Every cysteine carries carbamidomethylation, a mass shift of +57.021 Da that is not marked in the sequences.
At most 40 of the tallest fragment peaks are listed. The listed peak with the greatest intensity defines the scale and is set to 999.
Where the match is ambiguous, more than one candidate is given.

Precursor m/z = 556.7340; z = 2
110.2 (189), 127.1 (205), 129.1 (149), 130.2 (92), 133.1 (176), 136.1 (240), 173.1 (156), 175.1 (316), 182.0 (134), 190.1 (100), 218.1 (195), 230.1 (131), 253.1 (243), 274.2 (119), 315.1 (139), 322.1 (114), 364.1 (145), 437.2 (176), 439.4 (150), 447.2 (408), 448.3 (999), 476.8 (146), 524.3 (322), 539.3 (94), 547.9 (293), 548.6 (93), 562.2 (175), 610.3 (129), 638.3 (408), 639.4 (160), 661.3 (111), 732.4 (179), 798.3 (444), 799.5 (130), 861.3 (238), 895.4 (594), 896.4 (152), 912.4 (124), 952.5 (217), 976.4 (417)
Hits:
- CGPCNSYVR 99%
Modifications: only the fixed ones
Molecular formula: C44H69N15O15S2
Monoisotopic mass: 1111.4539 Da
Precursor error: -0.4 ppm
Matched intensity: 59%
Bonds covered: 8 of 8
Matched peaks: [(133.1, "a1"), (136.1, "imm. Y"), (175.1, "y1"), (190.1, "a2"), (218.1, "b2"), (274.2, "y2"), (315.1, "b3"), (437.2, "y3"), (448.3, "y7++"), (476.8, "y8++"), (524.3, "y4"), (547.9, "parent-H2O++"), (638.3, "y5"), (639.4, "y5 M+1"), (798.3, "y6"), (799.5, "y6 M+1"), (895.4, "y7"), (896.4, "y7 M+1"), (952.5, "y8")]

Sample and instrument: organism=Plasmodium berghei anka. Sample conditions: strain: ANKA. Expect fragment mass errors of up to 0.5 m/z.